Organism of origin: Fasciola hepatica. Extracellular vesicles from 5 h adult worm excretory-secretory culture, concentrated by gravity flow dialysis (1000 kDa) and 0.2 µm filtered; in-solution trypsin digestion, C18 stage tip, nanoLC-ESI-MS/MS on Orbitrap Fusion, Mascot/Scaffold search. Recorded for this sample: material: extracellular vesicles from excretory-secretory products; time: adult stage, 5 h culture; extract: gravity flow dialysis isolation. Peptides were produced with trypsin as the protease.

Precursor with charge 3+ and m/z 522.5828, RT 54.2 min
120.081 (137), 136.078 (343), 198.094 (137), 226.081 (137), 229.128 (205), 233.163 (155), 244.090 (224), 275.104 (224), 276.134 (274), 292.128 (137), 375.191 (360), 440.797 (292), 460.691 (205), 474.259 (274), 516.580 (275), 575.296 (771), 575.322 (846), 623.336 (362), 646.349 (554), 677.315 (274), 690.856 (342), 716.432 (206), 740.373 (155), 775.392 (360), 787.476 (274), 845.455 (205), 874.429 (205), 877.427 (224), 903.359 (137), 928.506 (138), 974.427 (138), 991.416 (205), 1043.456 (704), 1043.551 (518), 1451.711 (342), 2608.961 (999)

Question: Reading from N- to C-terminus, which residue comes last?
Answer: R, that is, arginine.

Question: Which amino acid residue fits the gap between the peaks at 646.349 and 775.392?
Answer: Here the gap is 129.043, a match for glutamate (E) with its residue mass of 129.043.

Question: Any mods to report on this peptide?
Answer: No, none to report.

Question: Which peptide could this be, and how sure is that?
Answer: YQQAWNEATVEAR, probability 0.99

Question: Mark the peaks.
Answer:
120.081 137 none
136.078 343 imm(Y)
198.094 137 none
226.081 137 none
229.128 205 y2-17
233.163 155 none
244.090 224 none
275.104 224 b2-17
276.134 274 none
292.128 137 b2
375.191 360 none
440.797 292 none
460.691 205 none
474.259 274 y4
516.580 275 precursor-18^3+
575.296 771 none
575.322 846 y5
623.336 362 none
646.349 554 y6
677.315 274 b5
690.856 342 none
716.432 206 none
740.373 155 none
775.392 360 y7
787.476 274 none
845.455 205 none
874.429 205 none
877.427 224 none
903.359 137 b7-17
928.506 138 none
974.427 138 none
991.416 205 b8
1043.456 704 none
1043.551 518 none
1451.711 342 none
2608.961 999 none